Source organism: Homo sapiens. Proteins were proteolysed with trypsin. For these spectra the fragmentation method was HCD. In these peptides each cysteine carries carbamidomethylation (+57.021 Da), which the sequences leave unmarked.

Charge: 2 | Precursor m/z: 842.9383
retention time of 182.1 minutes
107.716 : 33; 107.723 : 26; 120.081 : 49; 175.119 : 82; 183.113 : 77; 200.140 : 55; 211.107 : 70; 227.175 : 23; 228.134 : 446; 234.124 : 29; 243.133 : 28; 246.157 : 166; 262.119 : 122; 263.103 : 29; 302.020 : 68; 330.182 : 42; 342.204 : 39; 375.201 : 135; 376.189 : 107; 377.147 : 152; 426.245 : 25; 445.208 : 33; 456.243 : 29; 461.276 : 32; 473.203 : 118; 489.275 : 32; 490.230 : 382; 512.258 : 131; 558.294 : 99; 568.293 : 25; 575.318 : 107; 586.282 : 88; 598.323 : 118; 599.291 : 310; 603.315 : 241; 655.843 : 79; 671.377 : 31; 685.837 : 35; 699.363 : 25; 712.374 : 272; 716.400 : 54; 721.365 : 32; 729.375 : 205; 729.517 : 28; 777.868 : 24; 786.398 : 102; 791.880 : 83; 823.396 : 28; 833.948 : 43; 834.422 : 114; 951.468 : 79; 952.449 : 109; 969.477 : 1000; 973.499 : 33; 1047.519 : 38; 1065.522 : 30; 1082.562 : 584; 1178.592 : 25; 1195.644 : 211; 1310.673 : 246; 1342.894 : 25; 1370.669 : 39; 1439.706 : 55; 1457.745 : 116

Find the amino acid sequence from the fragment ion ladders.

The precursor m/z of 842.9383 at charge 2+ translates to a neutral mass of 1683.862 Da.

We read the y series from the C-terminus, starting from water plus a proton (19.018):
y1 175.119: +156.101 = R
y2 246.157: +71.038 = A
y4 512.258: +266.101 = tentatively E + H, order unknown
y5 599.291: +87.033 = S
y6 712.374: +113.083 = L/I
y8 969.477: +257.103 = tentatively A + W, or C(+57.02) + P, or E + Q, order unknown
y9 1082.562: +113.085 = L/I
y10 1195.644: +113.082 = L/I
y12 1457.745: +262.101 = tentatively D + F, order unknown
Whole peptide (MH+) minus the last y ion: 227.12 = tentatively A + R, or L/I + N, or Q + V, order unknown

Beginning at a proton (1.007), read the b ions from the N-terminus:
b2 228.134: +227.127 = tentatively A + R, or L/I + N, or Q + V, order unknown
b3 375.201: +147.067 = F
b4 490.230: +115.029 = D
b5 603.315: +113.085 = L/I
b6 716.400: +113.085 = L/I
b8 973.499: +257.099 = tentatively A + W, or C(+57.02) + P, or E + Q, order unknown
b? 1310.673: +337.174 = a gap (residues unknown)
b? 1439.706: +129.033 = E
What is left from the last b ion to MH+ less water: 227.15 = tentatively A + R, or K + V, order unknown

b 1310.673 plus y 512.258 differs from the neutral mass plus two protons by 137.05 = H

What the steps support is <gap 227.127>FDLL<gap 257.099>LSHEAR; they leave the rest open. L stands for leucine or isoleucine, which have the same mass.

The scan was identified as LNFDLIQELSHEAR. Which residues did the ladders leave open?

The gap of 227.127 is LN, calculated 227.127.
The gap of 257.099 is QE, calculated 257.101.
Total: 1683.858 Da calculated, 1683.862 Da from the precursor.

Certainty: 99%
Peak identities:
120.081: immonium F
175.119: y1
200.140: a2
211.107: b2-NH3
227.175: int. LI
228.134: b2
234.124: int. NF-CO
243.133: int. EL
246.157: y2
262.119: int. NF
263.103: int. FD
342.204: int. DLI
375.201: b3
376.189: int. FDL
377.147: int. NFD
473.203: b4-NH3
489.275: int. FDLI
490.230: b4
512.258: y4
575.318: a5
586.282: b5-NH3
598.323: y10²⁺
599.291: y5
603.315: b5
655.843: b11²⁺
712.374: y6
716.400: b6
729.375: y12²⁺
786.398: y13²⁺
834.422: p-NH3²⁺
951.468: y8-H2O
952.449: y8-NH3
969.477: y8
973.499: b8
1082.562: y9
1195.644: y10
1310.673: b11
1439.706: b12
1457.745: y12